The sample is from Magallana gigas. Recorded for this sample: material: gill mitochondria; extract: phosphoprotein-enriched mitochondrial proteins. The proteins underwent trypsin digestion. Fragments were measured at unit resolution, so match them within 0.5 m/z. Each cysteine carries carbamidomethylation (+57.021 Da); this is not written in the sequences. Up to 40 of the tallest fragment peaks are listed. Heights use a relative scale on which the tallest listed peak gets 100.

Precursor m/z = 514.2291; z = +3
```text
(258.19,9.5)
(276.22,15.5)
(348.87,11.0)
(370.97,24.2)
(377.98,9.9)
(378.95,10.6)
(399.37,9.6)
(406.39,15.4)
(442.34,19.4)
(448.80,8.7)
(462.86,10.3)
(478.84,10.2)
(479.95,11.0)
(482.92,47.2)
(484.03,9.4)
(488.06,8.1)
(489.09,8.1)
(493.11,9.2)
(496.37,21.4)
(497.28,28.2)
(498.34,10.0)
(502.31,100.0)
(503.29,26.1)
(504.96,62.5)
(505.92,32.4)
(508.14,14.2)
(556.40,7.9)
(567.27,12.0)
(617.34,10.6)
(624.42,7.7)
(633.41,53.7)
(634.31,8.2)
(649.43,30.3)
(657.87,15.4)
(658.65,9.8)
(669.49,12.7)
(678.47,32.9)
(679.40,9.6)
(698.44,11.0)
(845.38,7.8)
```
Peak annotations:
276.22	y(2) +EK
502.31	y(4) +PE
617.34	y(5) +D
845.38	y(7) +DL
488.06	y(8)(2+) +E
556.40	y(9)(2+) +H
678.47	y(11)(2+) +ED
567.27	b(5)
348.87	b(6)(2+) +E
406.39	b(7)(2+) +D
462.86	b(8)(2+) +L
633.41	b(11)(2+) +DPE
258.19	y(2)-H2O
624.42	b(11)-H2O(2+)
503.29	y(4) iso1
Putative peptide: GKEDHEDLDPEEK
Probability correct: 99%
Mods: none | Elemental formula: C63H97N17O28 | Precursor error: -2.2 ppm | Matched intensity: 43% | Neutral mass: 1539.665 Da